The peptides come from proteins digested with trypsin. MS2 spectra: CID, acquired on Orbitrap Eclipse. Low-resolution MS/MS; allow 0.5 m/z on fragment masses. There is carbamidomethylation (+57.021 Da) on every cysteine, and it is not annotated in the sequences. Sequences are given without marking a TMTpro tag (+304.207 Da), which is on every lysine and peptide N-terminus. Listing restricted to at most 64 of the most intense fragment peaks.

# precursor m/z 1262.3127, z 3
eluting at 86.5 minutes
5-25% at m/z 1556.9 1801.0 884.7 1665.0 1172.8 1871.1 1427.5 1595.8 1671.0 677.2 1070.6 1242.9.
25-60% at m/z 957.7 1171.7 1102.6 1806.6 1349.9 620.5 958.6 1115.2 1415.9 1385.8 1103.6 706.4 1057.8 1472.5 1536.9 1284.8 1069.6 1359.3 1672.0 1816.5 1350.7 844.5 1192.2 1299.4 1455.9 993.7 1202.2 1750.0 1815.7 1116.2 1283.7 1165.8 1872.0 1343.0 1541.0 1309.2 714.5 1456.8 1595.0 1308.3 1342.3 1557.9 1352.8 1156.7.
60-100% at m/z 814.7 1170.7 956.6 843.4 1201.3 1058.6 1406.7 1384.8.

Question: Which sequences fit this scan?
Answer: LCQPEGIHICDGTEAENTATLTLLEQQGLIR [99%]

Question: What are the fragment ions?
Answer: 714.5: y(6), 843.4: y(7) +E, 956.6: y(8) +L, 1069.6: y(9) +L, 1170.7: y(10) +T, 1283.7: y(11) +L, 1384.8: y(12) +T, 1455.9: y(13) +A, 1556.9: y(14) +T, 1671.0: y(15) +N, 1871.1: y(17) +AE, 1342.3: y(24)++, 1427.5: y(26)++ +GI, 706.4: b(3) +LCQ, 1102.6: b(7), 620.5: b(8)++ +H, 1352.8: b(9) +I, 677.2: b(9)++, 814.7: b(11)++ +CD, 993.7: b(15)++, 1057.8: b(16)++ +E, 1115.2: b(17)++ +N, 1165.8: b(18)++ +T, 1201.3: b(19)++ +A, 1308.3: b(21)++ +TL, 1156.7: b(18)-H2O++, 1242.9: b(20)-H2O++ or b(20)-NH3++, 1595.8: y(29)-NH3++ or y(29)-H2O++, 844.5: y(7) iso1, 957.7: y(8) iso1, 1070.6: y(9) iso1, 1103.6: b(7) iso1, 1171.7: y(10) iso1, 1385.8: y(12) iso1, 1456.8: y(13) iso1, 1557.9: y(14) iso1, 1872.0: y(17) iso1